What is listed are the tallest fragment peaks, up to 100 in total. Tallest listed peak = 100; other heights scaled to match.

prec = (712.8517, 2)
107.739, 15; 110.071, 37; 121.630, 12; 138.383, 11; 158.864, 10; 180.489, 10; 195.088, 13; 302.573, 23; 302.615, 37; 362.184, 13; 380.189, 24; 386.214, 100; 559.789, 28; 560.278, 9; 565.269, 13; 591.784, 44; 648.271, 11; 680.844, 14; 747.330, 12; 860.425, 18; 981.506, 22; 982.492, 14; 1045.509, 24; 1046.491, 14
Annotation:
immonium H: 110.071
internal HG: 195.088
b3-H2O+: 362.184
b3+: 380.189
y3+: 386.214
y10-CH4SO++: 559.789
b5+: 565.269
y10++: 591.784
y5+: 648.271
prec-CH4SO++: 680.844
y6+: 747.330
y7+: 860.425
y9-CH4SO+: 981.506
y9+: 1045.509
First choice: LEHGQLVM[Oxidation]DPNR, probability 90%
PTMs: oxidation on M8; Molecular formula: C59H97N19O20S; Calculated monoisotopic mass: 1423.6878 Da; Error: +0.7 ppm; Cleavages seen: 6 of 11; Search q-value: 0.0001; Protein match: UTP--glucose-1-phosphate uridylyltransferase (ASPBRDRAFT_59659, A0A1L9U4G0); Location: 425-436; Taxon: Aspergillus brasiliensis; Order taken from the database: L1-E2, G4-Q5, M8-D9, P10-R12

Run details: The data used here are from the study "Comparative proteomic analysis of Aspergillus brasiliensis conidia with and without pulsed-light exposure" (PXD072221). The biological source of the sample is Aspergillus brasiliensis CBS 101740. Sample conditions: strain: CBS 101740; material: conidia; treatment: untreated control; dose: 0 J/cm2. Digested with trypsin. The instrument in this experiment was Q Exactive HF.